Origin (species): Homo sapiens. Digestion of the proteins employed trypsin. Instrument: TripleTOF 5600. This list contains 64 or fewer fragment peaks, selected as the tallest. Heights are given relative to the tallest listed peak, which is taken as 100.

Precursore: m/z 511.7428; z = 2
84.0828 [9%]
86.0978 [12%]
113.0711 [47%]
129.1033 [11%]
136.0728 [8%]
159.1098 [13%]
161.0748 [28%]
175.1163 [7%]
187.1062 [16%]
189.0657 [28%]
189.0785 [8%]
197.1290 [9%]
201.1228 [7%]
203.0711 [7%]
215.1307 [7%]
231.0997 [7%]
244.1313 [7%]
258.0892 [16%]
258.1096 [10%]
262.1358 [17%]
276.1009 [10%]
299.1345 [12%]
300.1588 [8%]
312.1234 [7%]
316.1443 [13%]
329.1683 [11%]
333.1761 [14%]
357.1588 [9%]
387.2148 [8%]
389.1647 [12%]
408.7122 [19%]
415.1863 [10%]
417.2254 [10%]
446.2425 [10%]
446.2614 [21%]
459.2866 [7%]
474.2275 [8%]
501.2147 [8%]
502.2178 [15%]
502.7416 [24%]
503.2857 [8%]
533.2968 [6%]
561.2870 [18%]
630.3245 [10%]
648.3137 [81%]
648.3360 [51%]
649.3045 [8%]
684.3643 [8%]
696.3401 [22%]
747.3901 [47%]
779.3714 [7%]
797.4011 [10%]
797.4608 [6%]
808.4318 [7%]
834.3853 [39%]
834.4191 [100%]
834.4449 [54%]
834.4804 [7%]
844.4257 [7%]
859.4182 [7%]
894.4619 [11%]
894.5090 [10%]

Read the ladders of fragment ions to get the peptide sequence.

Precursor: m/z 511.7428; charge: 2+; neutral mass: 1021.471 Da.

The y ladder begins at 19.018 (water plus a proton) and is read from the C-terminus:
y2 262.1358: +243.1180 = a gap (could be D + K, or G + W, or R + S, in either order)
y3 333.1761: +71.0403 = A
y4 446.2614: +113.0853 = L/I
y5 561.2870: +115.0256 = D
y6 648.3137: +87.0267 = S
y7 747.3901: +99.0764 = V
y8 834.4191: +87.0290 = S
Spacing between the final y ion and MH+: 188.06 = a gap (could be G + M, in either order)

The b ladder begins at 1.007 (a proton) and is read from the N-terminus:
b2 189.0657: +188.0584 = a gap (could be G + M, in either order)
b3 276.1009: +87.0352 = S

So far the sequence reads (188.0584 Da)SVSDLA(243.1180 Da), with masses in place of the unread parts. Mass does not tell L from I, so L stands for either.

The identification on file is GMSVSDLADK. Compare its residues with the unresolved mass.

The gap of 188.0584 is GM, calculated 188.062.
The gap of 243.1180 is DK, calculated 243.122.
Calculated mass 1021.475 Da; observed 1021.471 Da.

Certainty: secure, 99%
Fragment assignments:
86.10 immonium L/I
129.10 y1-H2O
161.07 a2
187.11 int. SV
189.07 b2
244.13 y2-H2O
258.09 b3-H2O
262.14 y2
276.10 b3
316.14 y3-NH3
333.18 y3
357.16 b4-H2O
389.16 int. SVSD
408.71 y8-H2O(2+)
446.26 y4
474.23 y9-H2O(2+)
502.74 prec-H2O(2+)
561.29 y5
648.31 y6
747.39 y7
834.42 y8